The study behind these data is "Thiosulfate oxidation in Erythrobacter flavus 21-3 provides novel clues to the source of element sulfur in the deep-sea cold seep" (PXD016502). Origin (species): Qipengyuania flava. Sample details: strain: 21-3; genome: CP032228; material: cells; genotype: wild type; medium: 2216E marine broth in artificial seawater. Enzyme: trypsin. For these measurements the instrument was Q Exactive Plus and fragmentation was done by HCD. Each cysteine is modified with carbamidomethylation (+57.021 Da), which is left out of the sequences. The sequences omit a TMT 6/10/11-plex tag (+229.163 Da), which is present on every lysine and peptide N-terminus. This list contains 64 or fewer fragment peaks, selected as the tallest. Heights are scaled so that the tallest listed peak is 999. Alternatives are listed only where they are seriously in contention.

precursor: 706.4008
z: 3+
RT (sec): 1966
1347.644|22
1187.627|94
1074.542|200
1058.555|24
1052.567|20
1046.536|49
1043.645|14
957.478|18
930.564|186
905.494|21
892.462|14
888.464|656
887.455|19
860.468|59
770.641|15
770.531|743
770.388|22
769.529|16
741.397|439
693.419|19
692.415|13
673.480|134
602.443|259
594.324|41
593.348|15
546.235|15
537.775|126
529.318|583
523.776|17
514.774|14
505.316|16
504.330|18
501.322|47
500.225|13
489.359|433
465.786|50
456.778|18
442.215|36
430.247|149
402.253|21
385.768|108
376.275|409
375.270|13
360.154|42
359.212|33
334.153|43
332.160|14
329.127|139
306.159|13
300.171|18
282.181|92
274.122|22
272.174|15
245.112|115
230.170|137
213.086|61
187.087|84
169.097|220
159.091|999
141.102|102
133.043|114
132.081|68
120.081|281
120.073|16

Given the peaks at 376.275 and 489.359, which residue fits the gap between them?
Difference 113.084, in line with leucine or isoleucine (L/I) (residue mass 113.084).

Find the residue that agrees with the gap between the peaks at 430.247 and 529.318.
Spacing 99.071 -> valine (V), residue mass 99.068.

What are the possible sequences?
EAVPDFWLCPALLK (prob. 99%)

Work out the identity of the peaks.
120.081	immonium F
133.043	immonium C(cam)
141.102	internal PA-CO
159.091	immonium W
169.097	internal PA
213.086	internal PD
230.170	tag ion
272.174	internal WL-CO
274.122	internal LC
282.181	internal PAL
300.171	internal WL
306.159	internal FW-CO
329.127	internal CPA
334.153	internal FW
359.212	b1
360.154	internal PDF
376.275	y1
385.768	y5++
402.253	a2
430.247	b2
465.786	y6++
489.359	y2
501.322	a3
529.318	b3
546.235	internal PDFW
602.443	y3
673.480	y4
741.397	b5
770.531	y5
860.468	a6
888.464	b6
930.564	y6
1043.645	y7
1074.542	b7
1187.627	b8

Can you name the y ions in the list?
y1, y2, y3, y4, y5, y6 and y7.